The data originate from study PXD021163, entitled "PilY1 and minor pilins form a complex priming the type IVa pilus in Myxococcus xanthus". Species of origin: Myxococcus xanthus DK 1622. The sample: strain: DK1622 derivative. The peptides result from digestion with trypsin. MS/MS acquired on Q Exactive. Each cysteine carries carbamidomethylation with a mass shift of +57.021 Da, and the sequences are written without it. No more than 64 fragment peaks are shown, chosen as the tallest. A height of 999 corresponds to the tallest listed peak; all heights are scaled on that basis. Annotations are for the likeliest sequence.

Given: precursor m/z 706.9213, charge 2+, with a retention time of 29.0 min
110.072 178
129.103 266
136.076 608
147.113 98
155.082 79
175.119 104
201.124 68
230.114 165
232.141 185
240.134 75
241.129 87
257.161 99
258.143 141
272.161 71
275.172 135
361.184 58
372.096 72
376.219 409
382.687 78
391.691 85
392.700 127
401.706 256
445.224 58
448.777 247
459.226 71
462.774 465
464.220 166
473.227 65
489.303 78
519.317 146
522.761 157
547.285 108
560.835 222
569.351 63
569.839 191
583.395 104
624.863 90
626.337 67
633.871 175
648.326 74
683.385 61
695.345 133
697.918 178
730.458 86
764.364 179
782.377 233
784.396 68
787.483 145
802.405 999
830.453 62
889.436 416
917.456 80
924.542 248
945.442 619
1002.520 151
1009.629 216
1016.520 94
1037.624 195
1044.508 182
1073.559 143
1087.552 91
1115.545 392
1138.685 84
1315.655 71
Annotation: y(1) (147.113), y(2) (275.172), y(3) (376.219), y(4) (489.303), y(6) (683.385), y(7) (830.453), b(5) (583.395), b(6) (730.458), b(7) (787.483), b(8) (924.542), b(8)^2 (462.774), b(9) (1037.624), b(9)^2 (519.317), b(10)^2 (569.839), b(11)^2 (633.871), y(1)-H2O (129.103), y(2)-H2O (257.161), y(2)-NH3 (258.143), b(2)-NH3 (241.129), b(10)-H2O^2 (560.835), b(11)-H2O^2 (624.863), a(9) (1009.629), p-H2O^2 (697.918), immonium H (110.072)
Possible peptides:
- TRLLVFGHITQK (0.99)
Mods: none
Formula: C65H109N19O16
Calculated monoisotopic mass: 1411.8300 Da
Intensity explained: 37%
Bond coverage: 7 of 11
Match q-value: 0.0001
Observed mass: 1411.828 Da
Residues the ladder does not order: T1-V5
Likely co-fragmented peptide: RGPPTADSYVALSPGTSVEGR, charge 3, m/z 706.36; its peaks: y(1) (175.119), y(2) (232.141), y(3) (361.184), y(5) (547.285), b(7) (695.345), b(8) (782.377), y(8) (802.405), y(9) (889.436), b(9) (945.442), y(10) (1002.520), b(10) (1044.508), y(11) (1073.559), b(11) (1115.545)